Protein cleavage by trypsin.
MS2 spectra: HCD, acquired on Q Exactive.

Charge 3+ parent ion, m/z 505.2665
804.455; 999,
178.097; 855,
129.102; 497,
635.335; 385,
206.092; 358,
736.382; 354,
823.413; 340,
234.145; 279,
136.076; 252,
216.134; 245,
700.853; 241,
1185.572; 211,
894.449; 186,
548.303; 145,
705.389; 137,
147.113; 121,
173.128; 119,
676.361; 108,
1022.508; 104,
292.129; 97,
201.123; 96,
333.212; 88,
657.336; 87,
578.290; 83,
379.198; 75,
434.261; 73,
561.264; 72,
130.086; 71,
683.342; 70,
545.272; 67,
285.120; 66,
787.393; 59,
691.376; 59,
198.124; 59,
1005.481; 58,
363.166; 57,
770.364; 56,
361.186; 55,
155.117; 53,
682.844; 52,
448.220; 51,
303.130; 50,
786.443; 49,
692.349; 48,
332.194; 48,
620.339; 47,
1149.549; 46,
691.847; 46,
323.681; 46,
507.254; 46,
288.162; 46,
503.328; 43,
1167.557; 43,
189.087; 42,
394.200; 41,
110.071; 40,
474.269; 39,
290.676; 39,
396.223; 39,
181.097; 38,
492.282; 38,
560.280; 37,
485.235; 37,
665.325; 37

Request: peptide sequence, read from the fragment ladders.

For precursor m/z 505.2665 and charge 3+: neutral mass 1512.778 Da.

Reading the y ions from the C-terminus, with water plus a proton (19.018) as the start:
y1 147.113: +128.095 = K
y2 234.145: +87.032 = S
y3 333.212: +99.067 = V
y4 434.261: +101.049 = T
y5 548.303: +114.042 = N
y6 635.335: +87.032 = S
y7 736.382: +101.047 = T
y8 823.413: +87.031 = S
y9 894.449: +71.036 = A
y10 1022.508: +128.059 = Q
y11 1185.572: +163.064 = Y
From: last y ion; to: whole peptide (MH+); difference: 328.21 = a stretch of undetermined residues

With a proton (1.007) as the starting point, the b ladder from the N-terminus reads:
b2 201.123: +200.116 = a gap that may be L/I + S, or T + V (this step gives no order)
b4 492.282: +291.159 = a gap that may be K + Y (this step gives no order)
b5 620.339: +128.057 = Q
b6 691.376: +71.037 = A

Given the precursor mass, the b ion at 201.123 and the y ion at 1185.572 break bonds that are 128.10 apart: K

These steps get as far as (200.116 Da)KYQASTSNTVSK, leaving the gaps open.

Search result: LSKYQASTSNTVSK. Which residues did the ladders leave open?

200.116: LS, 200.116 by calculation
Total: 1512.778 Da calculated, 1512.778 Da from the precursor.

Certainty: very strong, 99%
Explained peaks:
y1: 147.113
y2: 234.145
y3: 333.212
y4: 434.261
y5: 548.303
y6: 635.335
y7: 736.382
y8: 823.413
y9: 894.449
y10: 1022.508
y11: 1185.572
y12^2: 657.336
y13^2: 700.853
b2: 201.123
b4: 492.282
b5: 620.339
b6: 691.376
y1-H2O: 129.102
y1-NH3: 130.086
y2-H2O: 216.134
y10-NH3: 1005.481
y11-H2O: 1167.557
y13-H2O^2: 691.847
b4-H2O: 474.269
a2: 173.128
int ST: 189.087
int TSN-H2O: 285.120
int YQ: 292.129
int TSN: 303.130
int SKY-H2O: 361.186
int YQA: 363.166
int SKY: 379.198
int SKYQ: 507.254
immonium Y: 136.076
y13-H2O^2 13C: 692.349